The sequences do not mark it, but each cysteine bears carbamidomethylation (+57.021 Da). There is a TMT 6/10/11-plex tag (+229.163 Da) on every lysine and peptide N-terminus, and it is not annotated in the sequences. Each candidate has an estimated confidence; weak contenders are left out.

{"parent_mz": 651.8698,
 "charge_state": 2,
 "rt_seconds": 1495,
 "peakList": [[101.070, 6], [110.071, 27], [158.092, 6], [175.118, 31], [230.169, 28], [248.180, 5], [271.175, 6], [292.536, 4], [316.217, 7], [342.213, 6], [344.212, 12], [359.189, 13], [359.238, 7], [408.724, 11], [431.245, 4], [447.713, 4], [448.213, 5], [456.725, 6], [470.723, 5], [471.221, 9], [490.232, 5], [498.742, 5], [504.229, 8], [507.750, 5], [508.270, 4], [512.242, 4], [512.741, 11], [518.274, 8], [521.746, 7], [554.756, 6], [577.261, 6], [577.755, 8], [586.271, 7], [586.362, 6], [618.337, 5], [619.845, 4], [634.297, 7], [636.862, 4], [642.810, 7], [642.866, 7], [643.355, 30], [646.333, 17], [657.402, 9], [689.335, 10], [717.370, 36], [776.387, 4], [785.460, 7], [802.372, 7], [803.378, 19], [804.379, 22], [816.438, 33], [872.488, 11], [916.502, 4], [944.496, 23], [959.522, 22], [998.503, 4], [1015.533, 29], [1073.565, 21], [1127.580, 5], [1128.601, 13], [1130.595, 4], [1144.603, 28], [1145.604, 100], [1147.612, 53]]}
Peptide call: NSSQAVQAIR 0.99
Modifications: only the fixed ones
Chemical formula: C51[13C]4H96N17[15N]O18
Calculated mass: 1301.7255 Da
Explained intensity: 43%
Bond coverage: 9 of 9
Protein match: Saccharopine dehydrogenase (NAD(+), L-glutamate-forming) (AASS, A0ABI7W0N0)
Peak assignments:
- 717.37: b5
- 816.44: b6
- 175.12: y1
- 643.36: parent-NH3++
- 1015.53: b8
- 230.17: whole tag
- 944.50: b7
- 959.52: y9
- 646.33: b4
- 344.21: b1
- 872.49: y8
- 657.40: y6
- 518.27: b3
- 316.22: a1
- 359.24: y3
- 642.87: parent-H2O++
- 785.46: y7
- 342.21: y3-NH3
- 271.18: y2-NH3
- 586.36: y5
- 158.09: y1-NH3
- 101.07: imm. Q
- 618.34: a4
- 431.25: b2
- 916.50: a7
- 998.50: b8-NH3

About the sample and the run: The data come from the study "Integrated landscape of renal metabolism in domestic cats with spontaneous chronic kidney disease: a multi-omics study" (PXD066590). In terms of species, the sample is from Felis catus. Conditions of this sample: material: kidney cortex. Cleaved with trypsin. Acquisition was done on Orbitrap Fusion Lumos.